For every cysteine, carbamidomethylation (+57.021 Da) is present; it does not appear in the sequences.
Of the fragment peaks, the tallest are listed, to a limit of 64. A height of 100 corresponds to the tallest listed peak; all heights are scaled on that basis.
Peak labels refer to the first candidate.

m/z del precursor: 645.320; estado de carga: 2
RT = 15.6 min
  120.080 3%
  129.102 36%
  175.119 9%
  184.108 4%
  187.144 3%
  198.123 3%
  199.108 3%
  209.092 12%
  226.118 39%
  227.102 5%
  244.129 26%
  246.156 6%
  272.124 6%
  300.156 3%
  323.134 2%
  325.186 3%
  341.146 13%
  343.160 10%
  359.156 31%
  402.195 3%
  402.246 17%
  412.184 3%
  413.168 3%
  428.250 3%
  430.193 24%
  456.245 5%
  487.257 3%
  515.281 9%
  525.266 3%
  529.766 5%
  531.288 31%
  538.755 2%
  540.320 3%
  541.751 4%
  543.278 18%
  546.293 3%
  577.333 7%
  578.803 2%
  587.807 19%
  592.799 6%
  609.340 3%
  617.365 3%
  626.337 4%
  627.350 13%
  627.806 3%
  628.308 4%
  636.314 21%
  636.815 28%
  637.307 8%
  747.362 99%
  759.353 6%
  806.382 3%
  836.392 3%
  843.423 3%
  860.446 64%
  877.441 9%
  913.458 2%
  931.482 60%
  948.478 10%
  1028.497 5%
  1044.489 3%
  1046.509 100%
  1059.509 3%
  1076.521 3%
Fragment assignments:
  175.119 y1 +R
  246.156 y2 +A
  402.246 y4 +GV
  531.288 y5 +E
  747.362 y7 +TD
  860.446 y8 +L
  931.482 y9 +A
  1046.509 y10 +D
  587.807 y11 2+ +K
  244.129 b2 +DK
  359.156 b3 +D
  430.193 b4 +A
  543.278 b5 +L
  759.353 b7 +TD
  1044.489 b10 +EGV
  628.308 y6-H2O
  843.423 y8-NH3
  1028.497 y10-H2O
  578.803 y11-H2O 2+
  226.118 b2-H2O
  227.102 b2-NH3
  341.146 b3-H2O
  412.184 b4-H2O
  413.168 b4-NH3
  525.266 b5-H2O
  402.195 a4
  515.281 a5
  636.314 precursor-H2O 2+
  300.156 DAL internal
  428.250 KDAL internal
  636.815 precursor-H2O 2+ iso1
Candidate: DKDALTDEGVAR (very strong)
Formula: C52H88N16O22
Theoretical neutral mass: 1288.6259 Da
Backbone bonds with an ion: 9 of 11
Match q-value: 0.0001
Observed mass: 1288.625 Da
Order not shown by the fragments: T6-D7, G9-V10

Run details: Peptides were produced with trypsin as the protease. The mass spectrometer used was LTQ Orbitrap, with HCD as the fragmentation method.